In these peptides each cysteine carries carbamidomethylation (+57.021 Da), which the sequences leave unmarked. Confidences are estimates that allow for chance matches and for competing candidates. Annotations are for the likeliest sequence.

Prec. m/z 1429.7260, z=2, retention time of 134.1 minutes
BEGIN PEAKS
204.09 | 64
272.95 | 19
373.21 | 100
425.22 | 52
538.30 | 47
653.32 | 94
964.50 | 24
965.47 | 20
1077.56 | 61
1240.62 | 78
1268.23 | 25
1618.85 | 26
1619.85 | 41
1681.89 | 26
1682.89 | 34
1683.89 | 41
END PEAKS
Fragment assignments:
- 373.21: y3
- 425.22: b4
- 538.30: b5
- 653.32: b6
- 1077.56: b10
- 1240.62: b11
- 1618.85: y15
- 1619.85: y15 iso1
Hits:
1. SLSHIDPDVLYPSLNVTSFDSVVPEK, probability 60%
Measured neutral mass: 2857.437 Da

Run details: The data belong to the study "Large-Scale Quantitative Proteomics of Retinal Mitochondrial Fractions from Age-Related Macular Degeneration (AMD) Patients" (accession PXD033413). The specimen is from Homo sapiens. Sample conditions: material: retinal pigment epithelium, organelle-enriched fraction; clinical group: early AMD (Minnesota Grading System stage 2). Cleavage enzyme: trypsin. Run on Orbitrap Fusion Lumos.